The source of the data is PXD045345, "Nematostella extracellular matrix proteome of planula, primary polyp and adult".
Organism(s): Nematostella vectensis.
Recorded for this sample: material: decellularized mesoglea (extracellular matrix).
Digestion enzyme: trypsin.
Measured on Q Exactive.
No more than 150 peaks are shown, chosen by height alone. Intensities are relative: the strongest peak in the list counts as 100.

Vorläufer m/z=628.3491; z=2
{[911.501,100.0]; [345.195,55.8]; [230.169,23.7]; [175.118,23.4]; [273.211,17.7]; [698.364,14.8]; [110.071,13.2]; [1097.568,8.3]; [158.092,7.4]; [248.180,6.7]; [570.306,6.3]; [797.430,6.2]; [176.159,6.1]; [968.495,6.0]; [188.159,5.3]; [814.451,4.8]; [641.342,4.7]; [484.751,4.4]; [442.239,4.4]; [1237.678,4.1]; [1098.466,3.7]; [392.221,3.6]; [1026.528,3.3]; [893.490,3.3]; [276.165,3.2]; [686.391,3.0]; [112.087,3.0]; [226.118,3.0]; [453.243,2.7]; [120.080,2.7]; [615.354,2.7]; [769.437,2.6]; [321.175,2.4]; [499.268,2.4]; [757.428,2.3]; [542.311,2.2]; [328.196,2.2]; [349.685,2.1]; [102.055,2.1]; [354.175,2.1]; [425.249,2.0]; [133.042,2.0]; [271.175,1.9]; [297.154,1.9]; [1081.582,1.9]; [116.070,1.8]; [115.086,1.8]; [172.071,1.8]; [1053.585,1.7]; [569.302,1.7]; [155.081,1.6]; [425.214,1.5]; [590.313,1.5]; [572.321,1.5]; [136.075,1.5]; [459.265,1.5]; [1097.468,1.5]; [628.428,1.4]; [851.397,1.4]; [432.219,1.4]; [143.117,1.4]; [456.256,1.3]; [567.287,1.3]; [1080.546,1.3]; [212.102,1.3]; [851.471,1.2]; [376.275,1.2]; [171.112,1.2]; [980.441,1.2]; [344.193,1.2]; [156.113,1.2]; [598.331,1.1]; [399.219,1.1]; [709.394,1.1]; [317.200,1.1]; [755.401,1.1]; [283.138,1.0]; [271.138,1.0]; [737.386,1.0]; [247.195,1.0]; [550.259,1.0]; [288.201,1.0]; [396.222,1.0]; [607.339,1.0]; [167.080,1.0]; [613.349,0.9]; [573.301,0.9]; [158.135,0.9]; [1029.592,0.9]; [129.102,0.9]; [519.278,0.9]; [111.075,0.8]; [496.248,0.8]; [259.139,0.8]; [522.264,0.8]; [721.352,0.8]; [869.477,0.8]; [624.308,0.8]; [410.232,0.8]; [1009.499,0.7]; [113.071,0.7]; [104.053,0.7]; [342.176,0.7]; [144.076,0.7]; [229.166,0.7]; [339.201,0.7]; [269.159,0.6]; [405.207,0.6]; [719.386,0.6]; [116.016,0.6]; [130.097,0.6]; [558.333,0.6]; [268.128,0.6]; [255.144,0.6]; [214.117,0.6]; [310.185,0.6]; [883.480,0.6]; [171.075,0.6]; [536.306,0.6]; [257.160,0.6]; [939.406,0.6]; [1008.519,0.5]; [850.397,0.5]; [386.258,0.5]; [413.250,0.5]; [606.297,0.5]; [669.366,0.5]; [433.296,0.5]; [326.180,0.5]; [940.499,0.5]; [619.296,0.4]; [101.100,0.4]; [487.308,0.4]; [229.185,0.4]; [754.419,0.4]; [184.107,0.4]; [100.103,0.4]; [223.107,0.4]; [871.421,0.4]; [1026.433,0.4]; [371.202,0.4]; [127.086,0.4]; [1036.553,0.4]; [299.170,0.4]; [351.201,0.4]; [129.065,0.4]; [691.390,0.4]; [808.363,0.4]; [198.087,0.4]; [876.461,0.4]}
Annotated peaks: 175.118 y1 +R, 288.201 y2 +L, 459.265 y4 +NG, 558.333 y5 +V, 615.354 y6 +G, 686.391 y7 +A, 757.428 y8 +A, 814.451 y9 +G, 911.501 y10 +P, 456.256 y10(2+), 345.195 b1 +[TMT6plex]-D, 499.268 b3 +PG, 570.306 b4 +A, 641.342 b5 +A, 698.364 b6 +G, 797.430 b7 +V, 968.495 b9 +NG, 1081.582 b10 +L, 158.092 y1-17, 271.175 y2-17, 328.196 y3-17, 442.239 y4-17, 598.331 y6-17, 669.366 y7-17, 399.219 y9-17(2+), 317.200 a1, 542.311 a4, 613.349 a5, 769.437 a7, 940.499 a9, 1053.585 a10, 127.086 int PG-28, 129.065 int GA, 143.117 int GL-28, 144.076 int NG-28, 155.081 int PG, 171.112 int GL, 172.071 int NG, 214.117 int VN, 226.118 int PGA, 271.138 int GVN, 297.154 int PGAA, 299.170 int AAGV, 342.176 int AGVN, 354.175 int PGAAG, 453.243 int PGAAGV, 112.087 Imm-R-17, 230.169 whole tag
Candidates, best first:
* [TMT6plex]-DPGAAGVNGLR: secure
Intensity explained: 65% | Cleavages seen: 9 of 10 | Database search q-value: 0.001 | Protein: Fibrillar collagen NC1 domain-containing protein (NEMVEDRAFT_v1g205652, A7S288) | Protein's organism: Nematostella vectensis | Measured neutral mass: 1254.684 Da | Peptide ends: one end was not made by the enzyme | Residues the ladder does not order: N8-G9